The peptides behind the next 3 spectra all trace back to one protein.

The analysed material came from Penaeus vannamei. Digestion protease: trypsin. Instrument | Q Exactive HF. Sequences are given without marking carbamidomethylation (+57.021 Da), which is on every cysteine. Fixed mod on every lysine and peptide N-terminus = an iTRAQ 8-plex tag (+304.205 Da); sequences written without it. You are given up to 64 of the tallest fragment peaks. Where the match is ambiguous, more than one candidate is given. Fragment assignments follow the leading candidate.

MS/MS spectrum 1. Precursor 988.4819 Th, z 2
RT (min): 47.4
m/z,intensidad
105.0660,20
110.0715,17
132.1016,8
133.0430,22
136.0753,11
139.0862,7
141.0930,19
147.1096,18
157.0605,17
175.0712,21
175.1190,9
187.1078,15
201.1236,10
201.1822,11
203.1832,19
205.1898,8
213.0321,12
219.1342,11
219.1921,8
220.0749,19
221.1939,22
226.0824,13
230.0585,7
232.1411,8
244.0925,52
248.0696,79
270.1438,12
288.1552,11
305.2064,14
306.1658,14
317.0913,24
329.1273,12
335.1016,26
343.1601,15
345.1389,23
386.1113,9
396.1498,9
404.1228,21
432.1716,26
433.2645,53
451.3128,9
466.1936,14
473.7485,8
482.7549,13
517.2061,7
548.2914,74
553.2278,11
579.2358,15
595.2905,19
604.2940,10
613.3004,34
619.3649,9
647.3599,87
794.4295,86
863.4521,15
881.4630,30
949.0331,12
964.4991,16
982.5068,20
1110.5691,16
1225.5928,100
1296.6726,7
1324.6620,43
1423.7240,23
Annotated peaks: 132.1016 [y1+ +L], 219.1342 [y2+ +S], 306.1658 [y3+ +S], 466.1936 [y4+ +C], 553.2278 [y5+ +S], 433.2645 [b1+ +Q], 548.2914 [b2+ +D], 647.3599 [b3+ +V], 794.4295 [b4+ +F], 881.4630 [b5+ +S], 982.5068 [b6+ +T], 1110.5691 [b7+ +Q], 1225.5928 [b8+ +D], 1324.6620 [b9+ +V], 1423.7240 [b10+ +V], 201.1236 [y2-H2O+], 288.1552 [y3-H2O+], 863.4521 [b5-H2O+], 964.4991 [b6-H2O+], 619.3649 [a3+], 1296.6726 [a9+], 157.0605 [internal SS-H2O], 175.0712 [internal SS], 187.1078 [internal VS], 220.0749 [internal SC-CO], 230.0585 [internal SC-H2O], 244.0925 [internal QD], 248.0696 [internal SC], 317.0913 [internal SCS-H2O], 335.1016 [internal SCS], 343.1601 [internal QDV], 345.1389 [internal TQD], 432.1716 [internal STQD], 133.0430 [imm. C(cam)]
Putative peptide: QDVFSTQDVVSCSSL
Match confidence: 99%
Lower-ranked matches: none found

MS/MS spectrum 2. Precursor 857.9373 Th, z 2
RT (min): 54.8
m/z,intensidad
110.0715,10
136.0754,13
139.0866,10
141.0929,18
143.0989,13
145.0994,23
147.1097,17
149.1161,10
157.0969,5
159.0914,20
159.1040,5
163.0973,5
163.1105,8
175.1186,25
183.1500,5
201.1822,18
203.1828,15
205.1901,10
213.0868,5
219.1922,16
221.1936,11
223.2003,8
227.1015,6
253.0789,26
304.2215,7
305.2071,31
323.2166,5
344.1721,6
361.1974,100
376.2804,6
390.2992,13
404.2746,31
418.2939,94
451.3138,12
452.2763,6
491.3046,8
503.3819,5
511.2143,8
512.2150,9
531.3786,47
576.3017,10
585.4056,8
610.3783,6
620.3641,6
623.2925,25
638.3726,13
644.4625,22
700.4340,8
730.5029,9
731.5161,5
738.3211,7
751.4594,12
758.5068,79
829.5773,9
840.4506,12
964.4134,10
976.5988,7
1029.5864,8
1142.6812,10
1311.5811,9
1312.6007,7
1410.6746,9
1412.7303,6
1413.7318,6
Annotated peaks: 175.1186 [y1+ +R], 361.1974 [y2+ +W], 623.2925 [y4+ +FD], 738.3211 [y5+ +N(+0.98)], 964.4134 [y7+ +PE], 1311.5811 [y10+ +SFL], 404.2746 [b1+ +V], 491.3046 [b2+ +S], 638.3726 [b3+ +F], 751.4594 [b4+ +L], 344.1721 [y2-NH3+], 620.3641 [b3-H2O+], 376.2804 [a1+], 610.3783 [a3+], 159.0914 [imm. W]
Putative peptide: VSFLPEN(+0.98)FDWR
Match confidence: 98%
Lower-ranked matches: none found

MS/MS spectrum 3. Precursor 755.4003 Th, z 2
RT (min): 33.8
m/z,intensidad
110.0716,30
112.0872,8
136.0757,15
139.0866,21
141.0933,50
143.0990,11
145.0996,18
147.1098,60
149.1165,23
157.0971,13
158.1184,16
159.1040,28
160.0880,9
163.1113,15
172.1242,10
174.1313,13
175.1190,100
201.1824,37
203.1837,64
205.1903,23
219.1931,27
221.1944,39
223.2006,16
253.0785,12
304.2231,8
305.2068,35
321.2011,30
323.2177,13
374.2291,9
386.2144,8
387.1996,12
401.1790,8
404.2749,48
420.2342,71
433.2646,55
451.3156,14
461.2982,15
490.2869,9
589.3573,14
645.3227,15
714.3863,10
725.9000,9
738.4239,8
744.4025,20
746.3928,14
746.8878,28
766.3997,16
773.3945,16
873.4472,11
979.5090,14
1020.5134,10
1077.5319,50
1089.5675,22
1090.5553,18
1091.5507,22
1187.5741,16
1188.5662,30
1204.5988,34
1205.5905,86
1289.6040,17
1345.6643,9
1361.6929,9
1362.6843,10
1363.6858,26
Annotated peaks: 175.1190 [y1+ +R], 645.3227 [y5+], 744.4025 [y6+ +V], 873.4472 [y7+ +E], 1020.5134 [y8+ +F], 1077.5319 [y9+ +G], 433.2646 [b1+ +Q], 490.2869 [b2+ +G], 766.3997 [b4+ +FE], 979.5090 [b6+ +VN], 401.1790 [y3-NH3+], 746.3928 [p-H2O++], 746.8878 [p-NH3++], 112.0872 [imm. R-NH3]
Putative peptide: QGFEVNINER
Match confidence: 99%
Lower-ranked matches: none found

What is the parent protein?
Dipeptidyl peptidase 1 (C7M84_019188, A0A423SFG7).

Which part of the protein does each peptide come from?
QGFEVNINER (82-91), VSFLPENFDWR (217-227), QDVFSTQDVVSCSSL (269-283).

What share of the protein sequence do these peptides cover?
The peptides cover 36 of the 450 residues, i.e. 8%.